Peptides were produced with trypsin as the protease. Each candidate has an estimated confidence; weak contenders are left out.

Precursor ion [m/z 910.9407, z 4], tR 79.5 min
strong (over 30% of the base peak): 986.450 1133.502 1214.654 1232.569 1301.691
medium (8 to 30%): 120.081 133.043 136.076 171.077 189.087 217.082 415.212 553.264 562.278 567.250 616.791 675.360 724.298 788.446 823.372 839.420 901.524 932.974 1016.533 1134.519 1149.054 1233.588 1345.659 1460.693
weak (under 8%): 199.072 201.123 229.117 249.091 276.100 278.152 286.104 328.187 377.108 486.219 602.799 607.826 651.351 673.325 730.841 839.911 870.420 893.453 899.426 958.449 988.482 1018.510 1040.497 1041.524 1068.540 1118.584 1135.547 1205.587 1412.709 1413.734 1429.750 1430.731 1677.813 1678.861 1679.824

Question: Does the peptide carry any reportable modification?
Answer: Yes, it carries carbamidomethylation on C3 and oxidation on M19.

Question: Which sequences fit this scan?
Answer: TDC[Carbamidomethyl]PIHVYFVLDTSESVTM[Oxidation]QSPTDILLFHMK (almost certain)

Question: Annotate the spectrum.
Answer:
ion	m/z
y10	1214.654
y11	1301.691
b9	1133.502
b8	986.450
b10	1232.569
F immonium	120.081
b7	823.372
y4	562.278
y14^2	839.420
b9^2	567.250
y3	415.212
y5	675.360
b2	217.082
C(cam) immonium	133.043
b12	1460.693
b11	1345.659
Y immonium	136.076
y7	901.524
y6	788.446
b6	724.298
b10^2	616.791
a2	189.087
LD internal	229.117
y10^2	607.826
y17-NH3^2	988.482
y2	278.152
y12	1429.750
y12-NH3	1412.709
b3	377.108
y11^2	651.351
VLD internal	328.187
TM[Oxidation] internal	249.091
b12^2	730.841
y14	1677.813
b11^2	673.325
b2-H2O	199.072
y18^2	1040.497
M[Oxidation]Q internal	276.100
VT internal	201.123

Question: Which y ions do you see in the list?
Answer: y2, y3, y4, y5, y6, y7, y10, y11, y12, y14 and y18.